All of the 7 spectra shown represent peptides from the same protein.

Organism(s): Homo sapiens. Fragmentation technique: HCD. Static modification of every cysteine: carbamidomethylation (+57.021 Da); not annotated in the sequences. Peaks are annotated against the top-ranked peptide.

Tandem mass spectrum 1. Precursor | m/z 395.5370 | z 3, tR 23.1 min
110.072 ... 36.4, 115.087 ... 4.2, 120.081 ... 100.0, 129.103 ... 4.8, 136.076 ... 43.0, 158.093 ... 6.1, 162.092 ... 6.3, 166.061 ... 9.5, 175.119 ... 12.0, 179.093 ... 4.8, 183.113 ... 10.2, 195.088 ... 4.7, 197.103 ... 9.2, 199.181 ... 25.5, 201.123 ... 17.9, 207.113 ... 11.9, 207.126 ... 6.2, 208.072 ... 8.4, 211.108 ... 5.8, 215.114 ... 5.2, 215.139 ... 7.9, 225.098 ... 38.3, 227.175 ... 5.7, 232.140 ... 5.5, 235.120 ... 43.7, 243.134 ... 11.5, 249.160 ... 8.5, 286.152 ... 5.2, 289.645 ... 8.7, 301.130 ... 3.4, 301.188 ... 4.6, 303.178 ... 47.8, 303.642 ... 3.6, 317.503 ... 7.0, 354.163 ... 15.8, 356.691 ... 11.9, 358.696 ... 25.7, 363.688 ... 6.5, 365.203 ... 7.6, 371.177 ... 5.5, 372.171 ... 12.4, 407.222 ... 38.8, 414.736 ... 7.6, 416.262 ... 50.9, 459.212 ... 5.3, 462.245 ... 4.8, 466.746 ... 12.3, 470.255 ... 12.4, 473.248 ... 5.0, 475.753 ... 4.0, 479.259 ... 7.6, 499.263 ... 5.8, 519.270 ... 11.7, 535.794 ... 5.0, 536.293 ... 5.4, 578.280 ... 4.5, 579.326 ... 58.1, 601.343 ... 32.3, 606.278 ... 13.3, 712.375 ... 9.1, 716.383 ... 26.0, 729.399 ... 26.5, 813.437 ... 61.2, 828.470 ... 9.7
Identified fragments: 175.119 is y1+ +R, 232.140 is y2+ +G, 303.178 is y3+ +A, 416.262 is y4+ +L, 579.326 is y5+ +Y, 716.383 is y6+ +H, 358.696 is y6++, 813.437 is y7+ +P, 407.222 is y7++, 475.753 is y8++ +H, 317.503 is y8+++, 519.270 is y9++ +S, 606.278 is b5+, 303.642 is b5++, 158.093 is y1-NH3+, 215.114 is y2-NH3+, 286.152 is y3-NH3+, 207.113 is a2+, 578.280 is a5+, 197.103 is int(SH-CO), 207.126 is int(HP-CO), 225.098 is int(SH), 235.120 is int(HP), 301.130 is int(HY), 459.212 is int(SHPH), 110.072 is imm H, 120.081 is imm F, 136.076 is imm Y
Putative peptide: FSHPHYLAGR
Certainty: secure, 99%
Next best: nothing close

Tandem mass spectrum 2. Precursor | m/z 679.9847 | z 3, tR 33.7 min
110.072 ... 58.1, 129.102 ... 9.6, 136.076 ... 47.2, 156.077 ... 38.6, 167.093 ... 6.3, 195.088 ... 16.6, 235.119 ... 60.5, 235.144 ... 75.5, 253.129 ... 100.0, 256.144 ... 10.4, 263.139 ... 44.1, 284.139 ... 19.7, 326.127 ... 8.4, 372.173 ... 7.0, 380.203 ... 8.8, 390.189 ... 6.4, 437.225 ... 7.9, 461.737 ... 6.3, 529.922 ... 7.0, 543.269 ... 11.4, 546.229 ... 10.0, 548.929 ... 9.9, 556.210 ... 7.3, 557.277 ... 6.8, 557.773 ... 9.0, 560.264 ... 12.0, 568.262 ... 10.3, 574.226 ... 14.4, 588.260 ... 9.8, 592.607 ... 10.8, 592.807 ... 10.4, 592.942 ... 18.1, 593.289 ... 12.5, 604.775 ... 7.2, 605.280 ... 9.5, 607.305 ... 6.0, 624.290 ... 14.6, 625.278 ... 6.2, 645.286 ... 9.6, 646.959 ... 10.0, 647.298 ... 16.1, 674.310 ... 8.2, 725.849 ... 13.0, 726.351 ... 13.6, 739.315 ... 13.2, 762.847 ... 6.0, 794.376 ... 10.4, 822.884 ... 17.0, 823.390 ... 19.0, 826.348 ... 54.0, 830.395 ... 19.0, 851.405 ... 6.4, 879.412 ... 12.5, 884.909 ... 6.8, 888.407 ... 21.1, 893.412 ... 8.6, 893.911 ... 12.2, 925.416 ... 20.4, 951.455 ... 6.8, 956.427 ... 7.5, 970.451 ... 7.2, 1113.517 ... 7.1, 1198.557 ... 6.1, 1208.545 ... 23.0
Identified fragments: 156.077 is y1+ +H, 253.129 is y2+ +P, 390.189 is y3+ +H, 624.290 is y5+ +FS, 739.315 is y6+ +D, 826.348 is y7+ +S, 925.416 is y8+ +V, 1208.545 is y10+ +PW, 604.775 is y10++, 725.849 is y13++ +GGK, 794.376 is y14++ +H, 822.884 is y15++ +G, 548.929 is y15+++, 888.407 is y16++ +M, 592.607 is y16+++, 646.959 is y17+++ +Y, 263.139 is b2+ +VY, 588.260 is b5+ +MGH, 645.286 is b6+ +G, 830.395 is b8+ +GK, 893.412 is b16++, 235.119 is y2-H2O+, 235.144 is a2+, 560.264 is a5+, 674.310 is precursor-NH3+++, 167.093 is int(GH-CO), 195.088 is int(GH), 256.144 is int(PW-CO), 284.139 is int(PW), 326.127 is int(MGH), 380.203 is int(HGGK), 110.072 is imm H, 136.076 is imm Y, 592.942 is y16+++ isotope, 605.280 is y10++ isotope, 647.298 is y17+++ isotope, 726.351 is y13++ isotope, 823.390 is y15++ isotope, 893.911 is b16++ isotope
Putative peptide: VYMGHGGKPWVSDFSHPH
Certainty: secure, 99%
Next best: nothing close

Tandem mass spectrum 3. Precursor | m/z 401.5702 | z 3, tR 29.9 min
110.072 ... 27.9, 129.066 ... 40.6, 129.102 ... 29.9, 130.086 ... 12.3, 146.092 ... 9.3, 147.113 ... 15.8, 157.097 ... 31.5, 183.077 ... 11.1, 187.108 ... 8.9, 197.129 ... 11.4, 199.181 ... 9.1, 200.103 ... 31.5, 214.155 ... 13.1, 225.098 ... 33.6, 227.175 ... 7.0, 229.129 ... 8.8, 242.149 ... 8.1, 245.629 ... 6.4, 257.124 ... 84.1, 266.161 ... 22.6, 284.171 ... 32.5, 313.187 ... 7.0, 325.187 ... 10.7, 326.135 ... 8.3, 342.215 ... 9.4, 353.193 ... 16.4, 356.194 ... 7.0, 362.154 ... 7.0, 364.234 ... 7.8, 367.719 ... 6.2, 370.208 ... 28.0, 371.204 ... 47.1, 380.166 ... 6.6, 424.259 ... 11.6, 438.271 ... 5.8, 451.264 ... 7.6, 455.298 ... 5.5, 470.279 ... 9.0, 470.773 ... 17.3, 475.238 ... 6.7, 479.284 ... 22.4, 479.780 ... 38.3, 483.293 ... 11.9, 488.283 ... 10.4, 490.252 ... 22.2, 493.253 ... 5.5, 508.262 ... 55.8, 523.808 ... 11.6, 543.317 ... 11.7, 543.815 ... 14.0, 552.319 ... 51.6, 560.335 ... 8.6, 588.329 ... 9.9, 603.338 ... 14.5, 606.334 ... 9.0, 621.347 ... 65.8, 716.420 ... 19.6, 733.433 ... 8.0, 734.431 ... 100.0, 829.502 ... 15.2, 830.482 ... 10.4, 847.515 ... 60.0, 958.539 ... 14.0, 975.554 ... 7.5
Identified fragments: 147.113 is y1+ +K, 284.171 is y2+ +H, 371.204 is y3+ +S, 508.262 is y4+ +H, 621.347 is y5+ +L, 734.431 is y6+ +L, 367.719 is y6++, 847.515 is y7+ +I, 424.259 is y7++, 523.808 is y9++ +AQ, 552.319 is y10++ +G, 157.097 is b2+ +VG, 356.194 is b4+ +AQ, 130.086 is y1-NH3+, 266.161 is y2-H2O+, 353.193 is y3-H2O+, 490.252 is y4-H2O+, 245.629 is y4-H2O++, 603.338 is y5-H2O+, 716.420 is y6-H2O+, 829.502 is y7-H2O+, 830.482 is y7-NH3+, 958.539 is y8-NH3+, 479.284 is y8-H2O++, 479.780 is y8-NH3++, 543.317 is y10-H2O++, 451.264 is b5-H2O+, 129.102 is a2+, 129.066 is int(GA), 199.181 is int(IL-CO), 200.103 is int(AQ), 214.155 is int(QI-CO), 225.098 is int(HS), 227.175 is int(IL), 242.149 is int(QI), 257.124 is int(GAQ), 313.187 is int(AQI), 362.154 is int(HSH), 364.234 is int(LLH), 370.208 is int(GAQI), 475.238 is int(LHSH), 110.072 is imm H, 543.815 is y10-H2O++ isotope
Putative peptide: VGAQILLHSHK
Certainty: secure, 99%
Next best: nothing close

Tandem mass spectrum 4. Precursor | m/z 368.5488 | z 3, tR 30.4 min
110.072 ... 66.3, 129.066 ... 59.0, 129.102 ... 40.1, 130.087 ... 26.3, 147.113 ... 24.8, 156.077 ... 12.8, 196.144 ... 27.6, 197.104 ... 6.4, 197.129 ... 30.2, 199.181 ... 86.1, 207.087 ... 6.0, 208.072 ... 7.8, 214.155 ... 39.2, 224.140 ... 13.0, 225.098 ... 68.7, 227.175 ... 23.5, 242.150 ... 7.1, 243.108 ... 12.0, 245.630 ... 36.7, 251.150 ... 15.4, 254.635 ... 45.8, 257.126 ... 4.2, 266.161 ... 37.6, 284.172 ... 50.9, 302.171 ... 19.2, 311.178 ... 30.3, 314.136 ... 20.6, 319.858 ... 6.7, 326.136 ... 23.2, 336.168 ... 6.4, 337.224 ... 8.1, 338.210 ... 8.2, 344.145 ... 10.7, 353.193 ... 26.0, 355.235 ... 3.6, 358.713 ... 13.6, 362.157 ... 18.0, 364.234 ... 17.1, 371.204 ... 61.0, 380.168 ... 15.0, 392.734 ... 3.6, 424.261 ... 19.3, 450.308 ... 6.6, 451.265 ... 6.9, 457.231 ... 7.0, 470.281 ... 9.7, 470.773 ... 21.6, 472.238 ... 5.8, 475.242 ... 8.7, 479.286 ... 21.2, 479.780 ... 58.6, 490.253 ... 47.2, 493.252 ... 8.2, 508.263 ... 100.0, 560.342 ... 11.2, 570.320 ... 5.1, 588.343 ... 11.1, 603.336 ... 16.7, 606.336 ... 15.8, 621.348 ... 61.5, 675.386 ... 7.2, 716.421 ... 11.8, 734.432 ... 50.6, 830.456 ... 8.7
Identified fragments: 147.113 is y1+ +K, 284.172 is y2+ +H, 371.204 is y3+ +S, 508.263 is y4+ +H, 254.635 is y4++, 621.348 is y5+ +L, 311.178 is y5++, 734.432 is y6+ +L, 424.261 is y7++ +I, 129.066 is b2+ +GA, 257.126 is b3+ +Q, 129.102 is y1-H2O+, 130.087 is y1-NH3+, 266.161 is y2-H2O+, 353.193 is y3-H2O+, 490.253 is y4-H2O+, 245.630 is y4-H2O++, 603.336 is y5-H2O+, 302.171 is y5-H2O++, 479.286 is y8-H2O++, 479.780 is y8-NH3++, 358.713 is b7-NH3++, 197.104 is int(HS-CO), 199.181 is int(IL-CO), 207.087 is int(HS-H2O), 214.155 is int(QI-CO), 225.098 is int(HS), 227.175 is int(IL), 242.150 is int(QI), 251.150 is int(LH), 344.145 is int(HSH-H2O), 355.235 is int(QIL), 362.157 is int(HSH), 364.234 is int(LLH), 451.265 is int(LLHS), 475.242 is int(LHSH), 110.072 is imm H
Putative peptide: GAQILLHSHK
Certainty: secure, 99%
Next best: nothing close

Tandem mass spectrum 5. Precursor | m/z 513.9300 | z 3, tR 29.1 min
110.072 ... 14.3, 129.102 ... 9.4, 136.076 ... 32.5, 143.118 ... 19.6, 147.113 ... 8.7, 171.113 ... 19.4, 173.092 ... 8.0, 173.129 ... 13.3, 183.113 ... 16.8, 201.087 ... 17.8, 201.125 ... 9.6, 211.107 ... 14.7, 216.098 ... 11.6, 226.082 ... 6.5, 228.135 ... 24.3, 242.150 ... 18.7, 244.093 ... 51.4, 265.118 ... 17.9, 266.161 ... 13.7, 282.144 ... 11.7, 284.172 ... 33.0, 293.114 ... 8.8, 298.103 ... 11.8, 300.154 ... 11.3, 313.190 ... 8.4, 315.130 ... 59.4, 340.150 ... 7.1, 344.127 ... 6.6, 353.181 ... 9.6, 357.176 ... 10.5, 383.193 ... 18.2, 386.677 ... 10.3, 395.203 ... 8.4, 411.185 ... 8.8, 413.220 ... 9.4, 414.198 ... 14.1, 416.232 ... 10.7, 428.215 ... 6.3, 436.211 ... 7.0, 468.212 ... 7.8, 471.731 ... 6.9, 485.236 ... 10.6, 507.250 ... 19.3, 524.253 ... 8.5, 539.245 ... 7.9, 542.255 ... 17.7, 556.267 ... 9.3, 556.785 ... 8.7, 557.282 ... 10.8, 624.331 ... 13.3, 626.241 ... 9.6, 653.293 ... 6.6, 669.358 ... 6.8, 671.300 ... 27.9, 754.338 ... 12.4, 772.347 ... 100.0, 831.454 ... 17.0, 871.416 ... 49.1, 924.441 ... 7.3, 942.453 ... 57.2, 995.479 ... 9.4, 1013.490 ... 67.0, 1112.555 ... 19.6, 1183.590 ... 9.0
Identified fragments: 147.113 is y1+ +K, 284.172 is y2+ +H, 413.220 is y3+ +E, 542.255 is y4+ +E, 671.300 is y5+ +E, 772.347 is y6+ +T, 386.677 is y6++, 871.416 is y7+ +V, 436.211 is y7++, 942.453 is y8+ +A, 471.731 is y8++, 1013.490 is y9+ +A, 507.250 is y9++, 1112.555 is y10+ +V, 556.785 is y10++, 1183.590 is y11+ +A, 228.135 is b2+ +IN, 357.176 is b3+ +E, 428.215 is b4+ +A, 669.358 is b7+ +VAA, 129.102 is y1-H2O+, 266.161 is y2-H2O+, 395.203 is y3-H2O+, 524.253 is y4-H2O+, 653.293 is y5-H2O+, 754.338 is y6-H2O+, 924.441 is y8-H2O+, 995.479 is y9-H2O+, 211.107 is b2-NH3+, 340.150 is b3-NH3+, 411.185 is b4-NH3+, 143.118 is int(AV-CO), 171.113 is int(AV), 173.092 is int(EA-CO), 173.129 is int(VT-CO), 183.113 is int(VT-H2O), 201.087 is int(EA), 201.125 is int(VT), 216.098 is int(NE-CO), 226.082 is int(NE-H2O), 242.150 is int(AVA), 244.093 is int(NE), 282.144 is int(EAV-H2O), 300.154 is int(EAV), 313.190 is int(AVAA), 315.130 is int(NEA), 414.198 is int(NEAV), 110.072 is imm H, 557.282 is y10++ isotope
Putative peptide: INEAVAAVTEEEHK
Certainty: probable, 90%
Next best: nothing close

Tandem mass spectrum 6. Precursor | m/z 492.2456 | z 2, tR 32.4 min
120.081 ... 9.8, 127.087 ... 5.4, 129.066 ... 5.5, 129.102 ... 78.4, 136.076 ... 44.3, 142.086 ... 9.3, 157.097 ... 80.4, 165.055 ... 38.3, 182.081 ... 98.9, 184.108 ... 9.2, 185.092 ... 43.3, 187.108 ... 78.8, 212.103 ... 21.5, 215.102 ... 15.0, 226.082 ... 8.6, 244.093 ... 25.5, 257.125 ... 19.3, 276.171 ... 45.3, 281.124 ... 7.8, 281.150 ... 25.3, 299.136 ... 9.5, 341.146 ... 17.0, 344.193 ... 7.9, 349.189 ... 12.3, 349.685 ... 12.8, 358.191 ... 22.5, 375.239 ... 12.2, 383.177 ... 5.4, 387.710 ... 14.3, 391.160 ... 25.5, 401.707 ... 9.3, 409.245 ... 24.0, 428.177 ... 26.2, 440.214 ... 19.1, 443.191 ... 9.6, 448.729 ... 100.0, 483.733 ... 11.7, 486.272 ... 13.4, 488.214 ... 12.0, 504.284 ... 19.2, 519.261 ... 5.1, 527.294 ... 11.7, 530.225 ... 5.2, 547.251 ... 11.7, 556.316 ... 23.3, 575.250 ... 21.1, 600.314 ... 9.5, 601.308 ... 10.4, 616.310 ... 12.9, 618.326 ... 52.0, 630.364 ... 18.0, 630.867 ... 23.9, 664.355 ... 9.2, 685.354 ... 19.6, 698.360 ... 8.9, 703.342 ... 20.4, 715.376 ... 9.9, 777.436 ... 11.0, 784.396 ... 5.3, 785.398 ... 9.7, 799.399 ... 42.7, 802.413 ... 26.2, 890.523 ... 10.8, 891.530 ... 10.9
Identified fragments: 182.081 is y1+ +Y, 281.150 is y2+ +V, 409.245 is y3+ +K, 556.316 is y4+ +F, 685.354 is y5+ +E, 799.399 is y6+ +N, 448.729 is y7++ +P, 185.092 is b2+ +SP, 299.136 is b3+ +N, 428.177 is b4+ +E, 575.250 is b5+ +F, 703.342 is b6+ +K, 802.413 is b7+ +V, 401.707 is b7++, 440.214 is y7-NH3++, 281.124 is b3-H2O+, 784.396 is b7-H2O+, 157.097 is a2+, 547.251 is a5+, 483.733 is precursor-NH3++, 184.108 is int(PN-CO), 212.103 is int(PN), 226.082 is int(NE-H2O), 244.093 is int(NE), 276.171 is int(FK), 341.146 is int(PNE), 375.239 is int(FKV), 391.160 is int(NEF), 488.214 is int(PNEF), 504.284 is int(EFKV), 519.261 is int(NEFK), 616.310 is int(PNEFK), 715.376 is int(PNEFKV), 120.081 is imm F, 136.076 is imm Y
Putative peptide: SPNEFKVY
Certainty: secure, 99%
Next best: nothing close

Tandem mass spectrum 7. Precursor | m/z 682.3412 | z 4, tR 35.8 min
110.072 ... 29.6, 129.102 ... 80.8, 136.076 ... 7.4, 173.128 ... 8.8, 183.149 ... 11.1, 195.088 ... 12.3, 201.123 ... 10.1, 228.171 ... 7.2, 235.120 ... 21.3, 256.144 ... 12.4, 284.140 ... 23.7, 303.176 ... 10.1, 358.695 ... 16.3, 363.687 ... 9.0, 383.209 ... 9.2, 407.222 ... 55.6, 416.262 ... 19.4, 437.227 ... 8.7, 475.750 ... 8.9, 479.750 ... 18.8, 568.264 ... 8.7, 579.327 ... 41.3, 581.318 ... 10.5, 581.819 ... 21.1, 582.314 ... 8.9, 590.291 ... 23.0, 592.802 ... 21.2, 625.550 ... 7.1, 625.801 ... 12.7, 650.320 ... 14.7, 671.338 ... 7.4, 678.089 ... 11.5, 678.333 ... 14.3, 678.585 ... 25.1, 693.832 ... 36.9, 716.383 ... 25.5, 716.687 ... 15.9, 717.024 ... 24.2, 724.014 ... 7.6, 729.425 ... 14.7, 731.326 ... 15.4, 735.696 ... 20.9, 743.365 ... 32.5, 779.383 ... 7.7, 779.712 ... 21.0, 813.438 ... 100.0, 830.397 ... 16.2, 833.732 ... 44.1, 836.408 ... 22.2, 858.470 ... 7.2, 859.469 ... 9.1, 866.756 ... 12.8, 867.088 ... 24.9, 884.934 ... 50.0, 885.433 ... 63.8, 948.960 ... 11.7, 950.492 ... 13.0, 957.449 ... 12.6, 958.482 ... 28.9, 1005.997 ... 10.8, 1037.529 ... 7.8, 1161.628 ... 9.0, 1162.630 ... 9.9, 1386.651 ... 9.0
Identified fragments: 303.176 is y3+ +AGR, 416.262 is y4+ +L, 579.327 is y5+ +Y, 716.383 is y6+ +H, 358.695 is y6++, 813.438 is y7+ +P, 407.222 is y7++, 950.492 is y8+ +H, 475.750 is y8++, 1037.529 is y9+ +S, 592.802 is y10++ +F, 650.320 is y11++ +D, 1386.651 is y12+ +S, 693.832 is y12++, 743.365 is y13++ +V, 836.408 is y14++ +W, 884.934 is y15++ +P, 590.291 is y15+++, 735.696 is y20+++, 779.383 is y21+++ +M, 833.732 is y22+++ +Y, 625.550 is y22++++, 866.756 is y23+++ +V, 228.171 is b2+ +KV, 830.397 is b8+, 958.482 is b9+ +K, 479.750 is b9++, 957.449 is b17++, 1005.997 is b18++ +P, 716.687 is b19+++ +H, 678.089 is precursor-NH3++++, 195.088 is int(GH), 235.120 is int(HP), 256.144 is int(PW-CO), 284.140 is int(PW), 383.209 is int(PWV), 110.072 is imm H, 136.076 is imm Y, 625.801 is y22++++ isotope, 717.024 is b19+++ isotope, 779.712 is y21+++ isotope, 867.088 is y23+++ isotope, 885.433 is y15++ isotope
Putative peptide: KVYMGHGGKPWVSDFSHPHYLAGR
Certainty: secure, 99%
Next best: nothing close

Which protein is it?
Cytosolic non-specific dipeptidase (CNDP2, Q96KP4).

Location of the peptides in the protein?
INEAVAAVTEEEHK (262-275), VGAQILLHSHK (291-301), GAQILLHSHK (292-301), SPNEFKVY (370-377), KVYMGHGGKPWVSDFSHPHYLAGR (375-398), VYMGHGGKPWVSDFSHPH (376-393), FSHPHYLAGR (389-398).

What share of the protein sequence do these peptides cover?
That is 54 of 475 residues, so 11%.